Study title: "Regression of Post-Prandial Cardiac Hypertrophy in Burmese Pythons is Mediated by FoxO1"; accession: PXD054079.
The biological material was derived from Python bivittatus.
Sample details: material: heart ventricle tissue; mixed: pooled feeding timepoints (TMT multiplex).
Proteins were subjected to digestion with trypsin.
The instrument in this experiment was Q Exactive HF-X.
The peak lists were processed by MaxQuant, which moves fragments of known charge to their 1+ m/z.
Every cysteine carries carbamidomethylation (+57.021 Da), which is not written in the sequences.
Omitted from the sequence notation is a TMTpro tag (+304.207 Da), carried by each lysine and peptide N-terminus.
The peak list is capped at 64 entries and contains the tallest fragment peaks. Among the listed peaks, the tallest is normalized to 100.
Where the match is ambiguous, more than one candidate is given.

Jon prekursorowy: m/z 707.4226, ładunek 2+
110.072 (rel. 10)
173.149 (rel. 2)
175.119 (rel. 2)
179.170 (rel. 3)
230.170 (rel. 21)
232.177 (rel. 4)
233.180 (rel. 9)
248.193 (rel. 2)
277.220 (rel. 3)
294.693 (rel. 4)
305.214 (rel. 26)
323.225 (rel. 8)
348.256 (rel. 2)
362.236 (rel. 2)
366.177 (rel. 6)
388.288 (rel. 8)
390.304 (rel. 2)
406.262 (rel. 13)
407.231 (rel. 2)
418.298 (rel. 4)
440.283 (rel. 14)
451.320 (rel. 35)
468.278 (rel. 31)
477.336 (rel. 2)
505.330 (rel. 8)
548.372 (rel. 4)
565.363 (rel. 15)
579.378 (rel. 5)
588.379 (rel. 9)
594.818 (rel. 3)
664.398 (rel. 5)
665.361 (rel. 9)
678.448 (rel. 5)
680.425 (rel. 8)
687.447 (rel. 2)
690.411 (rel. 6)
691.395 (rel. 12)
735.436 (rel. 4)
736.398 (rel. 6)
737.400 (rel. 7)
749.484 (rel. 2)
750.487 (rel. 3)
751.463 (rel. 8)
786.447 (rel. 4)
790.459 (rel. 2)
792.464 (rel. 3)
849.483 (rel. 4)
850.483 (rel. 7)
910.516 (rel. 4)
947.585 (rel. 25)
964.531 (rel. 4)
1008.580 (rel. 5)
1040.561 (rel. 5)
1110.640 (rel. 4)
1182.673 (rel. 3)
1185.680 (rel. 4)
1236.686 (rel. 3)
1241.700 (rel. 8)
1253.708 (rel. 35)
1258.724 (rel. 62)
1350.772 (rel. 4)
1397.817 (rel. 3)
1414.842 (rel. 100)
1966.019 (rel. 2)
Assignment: TVCAINK
Confidence: 99%
Close rivals: nothing close
Modified residues: only the fixed ones
Monoisotopic mass: 1412.8307 Da
Error: -0.0 ppm
Protein: Protein FAM98B (FAM98B, A0A9F2QUQ6)
Location: 287-293
Protein's organism: Python bivittatus
Neutral mass: 1412.831 Da
Order taken from the database: none
Annotated peaks: 305.21 intact tag, 406.26 b1, 451.32 y1, 477.34 a2, 505.33 b2, 565.36 y2, 665.36 b3, 678.45 y3, 736.40 b4, 749.48 y4, 849.48 b5, 1008.58 y6